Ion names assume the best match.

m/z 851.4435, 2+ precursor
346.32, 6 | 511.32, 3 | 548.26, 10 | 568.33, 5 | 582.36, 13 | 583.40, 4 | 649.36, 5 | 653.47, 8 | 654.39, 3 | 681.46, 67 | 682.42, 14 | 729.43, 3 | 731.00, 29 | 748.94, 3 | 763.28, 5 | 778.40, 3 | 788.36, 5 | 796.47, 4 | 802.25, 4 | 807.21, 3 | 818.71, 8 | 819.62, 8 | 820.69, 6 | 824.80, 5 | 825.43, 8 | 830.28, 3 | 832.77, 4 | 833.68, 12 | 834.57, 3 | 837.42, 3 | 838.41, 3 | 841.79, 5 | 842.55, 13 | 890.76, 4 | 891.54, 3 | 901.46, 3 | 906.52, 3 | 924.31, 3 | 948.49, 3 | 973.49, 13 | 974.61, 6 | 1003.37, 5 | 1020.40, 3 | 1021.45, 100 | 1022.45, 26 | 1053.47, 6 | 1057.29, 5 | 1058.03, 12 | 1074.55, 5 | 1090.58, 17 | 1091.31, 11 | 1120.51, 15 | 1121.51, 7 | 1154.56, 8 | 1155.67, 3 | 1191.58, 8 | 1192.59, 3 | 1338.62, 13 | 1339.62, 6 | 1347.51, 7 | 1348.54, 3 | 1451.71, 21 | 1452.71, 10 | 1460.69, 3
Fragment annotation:
| m/z | ion |
|---|---|
| 548.26 | y5 |
| 649.36 | y6 |
| 796.47 | y7 |
| 1021.45 | y10 |
| 1120.51 | y11 |
| 1191.58 | y12 |
| 1338.62 | y13 |
| 1451.71 | y14 |
| 511.32 | b4 |
| 582.36 | b5 |
| 681.46 | b6 |
| 906.52 | b9 |
| 1053.47 | b10 |
| 1154.56 | b11 |
| 1003.37 | y10-H2O |
| 346.32 | b3-H2O |
| 653.47 | a6 |
| 842.55 | precursor-H2O 2+ |
| 583.40 | b5 isotope |
| 682.42 | b6 isotope |
| 1022.45 | y10 isotope |
| 1121.51 | y11 isotope |
| 1155.67 | b11 isotope |
| 1192.59 | y12 isotope |
| 1339.62 | y13 isotope |
| 1452.71 | y14 isotope |
ID: HIIFAVPGAFTPGC[+57.0215]SK 99%
PTMs: carbamidomethylation on C14
Elemental formula: C79H120N20O20S
Precursor mass error: +0.9 ppm
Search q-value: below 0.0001
Source protein: Peroxiredoxin-5 (CGI_10027917, K1R7F8)
Residues: 34-49
Protein's organism: Magallana gigas

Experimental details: Source organism: Magallana gigas. Experimental condition: material: gill mitochondria; extract: phosphoprotein-enriched mitochondrial proteins. Protein cleavage by trypsin. The fragment scans are low resolution (about ±0.5 m/z).